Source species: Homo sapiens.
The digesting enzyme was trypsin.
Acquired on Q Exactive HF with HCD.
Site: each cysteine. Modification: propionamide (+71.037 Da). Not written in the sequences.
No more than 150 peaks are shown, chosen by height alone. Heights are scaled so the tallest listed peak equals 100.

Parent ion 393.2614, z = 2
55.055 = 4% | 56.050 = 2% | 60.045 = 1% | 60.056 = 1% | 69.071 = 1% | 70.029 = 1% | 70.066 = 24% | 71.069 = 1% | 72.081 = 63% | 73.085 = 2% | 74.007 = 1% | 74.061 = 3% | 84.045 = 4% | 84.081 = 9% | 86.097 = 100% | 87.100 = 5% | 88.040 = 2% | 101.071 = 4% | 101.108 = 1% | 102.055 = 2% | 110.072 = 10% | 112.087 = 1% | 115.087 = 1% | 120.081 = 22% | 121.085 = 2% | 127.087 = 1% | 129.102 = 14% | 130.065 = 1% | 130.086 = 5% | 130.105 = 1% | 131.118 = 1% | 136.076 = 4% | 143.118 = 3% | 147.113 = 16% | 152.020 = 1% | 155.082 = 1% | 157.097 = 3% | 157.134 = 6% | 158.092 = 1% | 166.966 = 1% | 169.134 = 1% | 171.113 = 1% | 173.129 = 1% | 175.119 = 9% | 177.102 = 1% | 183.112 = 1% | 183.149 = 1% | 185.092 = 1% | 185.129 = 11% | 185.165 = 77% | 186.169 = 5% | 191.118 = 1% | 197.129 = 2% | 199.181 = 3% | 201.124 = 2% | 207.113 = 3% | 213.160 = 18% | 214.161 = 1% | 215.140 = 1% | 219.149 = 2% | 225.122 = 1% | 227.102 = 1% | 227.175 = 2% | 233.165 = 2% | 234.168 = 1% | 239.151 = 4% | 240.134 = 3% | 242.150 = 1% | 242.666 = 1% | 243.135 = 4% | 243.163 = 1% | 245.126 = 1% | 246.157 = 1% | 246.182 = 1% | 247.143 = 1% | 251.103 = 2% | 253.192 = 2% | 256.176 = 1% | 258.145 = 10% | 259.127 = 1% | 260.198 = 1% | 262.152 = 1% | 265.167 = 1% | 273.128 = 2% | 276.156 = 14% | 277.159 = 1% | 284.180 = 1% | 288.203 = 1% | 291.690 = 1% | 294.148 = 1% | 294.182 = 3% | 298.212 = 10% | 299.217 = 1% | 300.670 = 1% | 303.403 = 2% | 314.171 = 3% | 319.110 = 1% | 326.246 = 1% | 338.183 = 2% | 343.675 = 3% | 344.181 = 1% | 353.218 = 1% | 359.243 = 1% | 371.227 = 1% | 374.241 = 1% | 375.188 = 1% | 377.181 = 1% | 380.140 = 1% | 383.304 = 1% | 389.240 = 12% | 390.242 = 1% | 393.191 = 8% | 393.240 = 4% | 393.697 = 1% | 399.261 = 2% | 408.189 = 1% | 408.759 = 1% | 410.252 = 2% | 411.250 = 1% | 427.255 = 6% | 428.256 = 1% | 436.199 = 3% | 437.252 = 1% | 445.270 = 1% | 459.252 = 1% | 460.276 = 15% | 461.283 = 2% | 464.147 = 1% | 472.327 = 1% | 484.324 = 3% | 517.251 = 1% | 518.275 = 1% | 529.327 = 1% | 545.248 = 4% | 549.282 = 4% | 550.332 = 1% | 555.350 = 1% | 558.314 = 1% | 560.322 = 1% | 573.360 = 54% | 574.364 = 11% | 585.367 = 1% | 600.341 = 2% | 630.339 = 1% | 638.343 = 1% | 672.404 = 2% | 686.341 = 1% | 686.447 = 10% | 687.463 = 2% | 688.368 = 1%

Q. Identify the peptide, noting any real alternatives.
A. VILALEK
Reliability: 99%
Runners-up: none close

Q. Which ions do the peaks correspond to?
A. 72.081 imm V, 73.085 imm V isotope, 84.045 imm E-18, 84.081 imm K-17, 86.097 imm L/I, 87.100 imm L/I isotope, 101.108 imm K, 102.055 imm E, 129.102 y1-18, 130.086 y1-17, 130.105 y1-18 isotope, 147.113 y1, 157.134 internal LA-28, 185.129 internal LA, 185.165 a2, 186.169 a2 isotope, 199.181 internal IL-28, 213.160 b2, 214.161 b2 isotope, 215.140 internal LE-28, 225.122 internal LE-18, 227.175 internal IL, 243.135 internal LE, 258.145 y2-18, 259.127 y2-17, 276.156 y2, 277.159 y2 isotope, 298.212 internal ILA, 299.217 internal ILA isotope, 314.171 internal ALE, 326.246 b3, 371.227 y3-18, 389.240 y3, 390.242 y3 isotope, 427.255 internal LALE, 428.256 internal LALE isotope, 460.276 y4, 461.283 y4 isotope, 555.350 y5-18, 573.360 y5, 574.364 y5 isotope, 686.447 y6

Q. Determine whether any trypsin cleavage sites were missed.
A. None present.

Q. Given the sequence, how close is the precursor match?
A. The m/z calculates to 393.2602, so the error is +3.1 ppm.

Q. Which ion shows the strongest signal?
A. That's imm L/I at m/z 86.097, in other words the immonium ion of leucine or isoleucine.